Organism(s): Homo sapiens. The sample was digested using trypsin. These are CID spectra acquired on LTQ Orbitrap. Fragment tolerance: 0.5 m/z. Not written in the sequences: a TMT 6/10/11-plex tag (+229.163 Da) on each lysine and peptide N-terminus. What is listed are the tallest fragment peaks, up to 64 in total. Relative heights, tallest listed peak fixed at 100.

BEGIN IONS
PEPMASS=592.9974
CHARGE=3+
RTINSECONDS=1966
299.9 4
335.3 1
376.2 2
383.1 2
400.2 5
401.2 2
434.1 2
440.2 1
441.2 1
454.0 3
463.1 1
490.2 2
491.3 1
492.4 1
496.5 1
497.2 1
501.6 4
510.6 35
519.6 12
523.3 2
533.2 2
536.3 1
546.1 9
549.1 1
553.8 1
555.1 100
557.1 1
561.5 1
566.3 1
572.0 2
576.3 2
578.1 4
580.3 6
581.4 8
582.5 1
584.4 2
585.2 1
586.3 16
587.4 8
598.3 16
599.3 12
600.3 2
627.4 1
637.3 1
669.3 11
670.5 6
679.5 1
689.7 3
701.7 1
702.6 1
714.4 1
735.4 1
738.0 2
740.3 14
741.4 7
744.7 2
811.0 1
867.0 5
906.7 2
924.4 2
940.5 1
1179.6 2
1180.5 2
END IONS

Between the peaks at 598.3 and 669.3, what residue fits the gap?
The observed gap, 71.0, agrees with the residue mass of alanine (A), 71.0.

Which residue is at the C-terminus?
Arginine, R.

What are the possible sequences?
GLGEPGPSLAAPTPGAR (0.99)

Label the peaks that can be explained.
b10 2+ (555.1), b9-H2O 2+ or y11-H2O 2+ (510.6), b4 (586.3), y6 (598.3), y8 or b6 (740.3), y11 2+ or b9 2+ (519.6), y7 (669.3), b4 isotope (587.4), y7 isotope (670.5), y6-H2O (580.3), b14 2+ (738.0)